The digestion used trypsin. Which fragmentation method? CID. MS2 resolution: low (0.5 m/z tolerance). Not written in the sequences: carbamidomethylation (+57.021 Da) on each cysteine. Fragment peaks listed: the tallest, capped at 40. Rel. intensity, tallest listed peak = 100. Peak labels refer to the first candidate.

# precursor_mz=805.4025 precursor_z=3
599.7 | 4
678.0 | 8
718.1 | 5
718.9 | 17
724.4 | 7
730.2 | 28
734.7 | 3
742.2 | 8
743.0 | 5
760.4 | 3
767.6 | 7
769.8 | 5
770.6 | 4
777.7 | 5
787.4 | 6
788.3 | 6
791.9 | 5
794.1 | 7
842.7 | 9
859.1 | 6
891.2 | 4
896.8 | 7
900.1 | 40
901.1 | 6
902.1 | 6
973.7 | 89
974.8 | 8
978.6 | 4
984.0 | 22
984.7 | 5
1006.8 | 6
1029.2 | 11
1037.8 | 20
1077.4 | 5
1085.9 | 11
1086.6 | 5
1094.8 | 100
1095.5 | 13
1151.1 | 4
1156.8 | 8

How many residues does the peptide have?
It contains 21 residues.

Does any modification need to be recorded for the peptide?
Yes, namely a heavy SILAC label on K21.

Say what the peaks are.
678.0 -> y12++, 791.9 -> y14++, 842.7 -> y15++, 900.1 -> y16++, 973.7 -> y17++, 1037.8 -> y18++, 1094.8 -> y19++, 730.2 -> y19+++, 1151.1 -> y20++, 1085.9 -> y19-H2O++ or y19-NH3++

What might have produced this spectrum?
1) LLNQFDTVEGVYEHLDEISGK(+8.01) | 99%

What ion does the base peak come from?
m/z 1094.8: y19++, the last 19 residues (NQFDTVEGVYEHLDEISGK), charge 2+.

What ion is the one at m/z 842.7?
The signal at m/z 842.7 corresponds to y15++, namely the last 15 residues (TVEGVYEHLDEISGK), charge 2+.